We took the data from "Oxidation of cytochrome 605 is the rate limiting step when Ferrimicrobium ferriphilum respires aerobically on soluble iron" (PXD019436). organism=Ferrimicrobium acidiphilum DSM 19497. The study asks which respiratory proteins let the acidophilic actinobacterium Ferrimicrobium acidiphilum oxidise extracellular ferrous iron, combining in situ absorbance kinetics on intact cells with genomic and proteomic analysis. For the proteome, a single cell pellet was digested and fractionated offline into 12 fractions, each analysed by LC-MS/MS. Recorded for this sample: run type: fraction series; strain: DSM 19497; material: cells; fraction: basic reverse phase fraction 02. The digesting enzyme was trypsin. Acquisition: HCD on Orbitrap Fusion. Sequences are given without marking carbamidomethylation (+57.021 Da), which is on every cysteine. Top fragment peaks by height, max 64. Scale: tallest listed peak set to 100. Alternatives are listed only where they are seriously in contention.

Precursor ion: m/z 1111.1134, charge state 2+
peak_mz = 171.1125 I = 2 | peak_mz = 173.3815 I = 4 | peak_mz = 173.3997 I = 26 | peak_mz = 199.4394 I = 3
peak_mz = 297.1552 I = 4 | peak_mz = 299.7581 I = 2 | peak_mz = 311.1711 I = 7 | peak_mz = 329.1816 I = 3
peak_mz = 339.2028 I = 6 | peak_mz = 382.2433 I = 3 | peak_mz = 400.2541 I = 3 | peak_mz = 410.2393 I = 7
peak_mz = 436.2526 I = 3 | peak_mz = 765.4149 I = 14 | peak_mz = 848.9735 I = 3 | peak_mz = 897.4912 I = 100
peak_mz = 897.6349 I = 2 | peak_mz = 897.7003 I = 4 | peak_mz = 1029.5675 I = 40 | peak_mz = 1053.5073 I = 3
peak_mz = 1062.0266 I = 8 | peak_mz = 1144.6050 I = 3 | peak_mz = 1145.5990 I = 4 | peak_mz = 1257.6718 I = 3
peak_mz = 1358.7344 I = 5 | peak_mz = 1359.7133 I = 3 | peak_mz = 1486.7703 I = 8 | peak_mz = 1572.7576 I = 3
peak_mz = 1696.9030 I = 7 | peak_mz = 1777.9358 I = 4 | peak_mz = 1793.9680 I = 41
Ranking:
1. GIASVPPLGATLDPATGALSIGSR | 90%
Modified residues: none
Chemical formula: C97H165N27O32
Precursor error: +0.4 ppm
Matched intensity: 74%
Bonds covered: 9 of 23
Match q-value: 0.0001
Protein: Acyl-homoserine lactone acylase QuiP (quiP, A0A0D8FX35)
Protein's organism: Ferrimicrobium acidiphilum
Residues whose order the peaks leave open: G1-I2, A3-S4, P7-L8, G9-A10, P14-R24
What each peak is: 171.11 b2; 311.17 b4-18; 329.18 b4; 339.20 int. PLGA; 410.24 b5-18; 436.25 int. PPLGA; 848.97 y18^2; 897.49 y19^2; 1029.57 y11; 1144.61 y12; 1145.60 y12 iso1; 1257.67 y13; 1358.73 y14; 1486.77 y16; 1696.90 y18; 1793.97 y19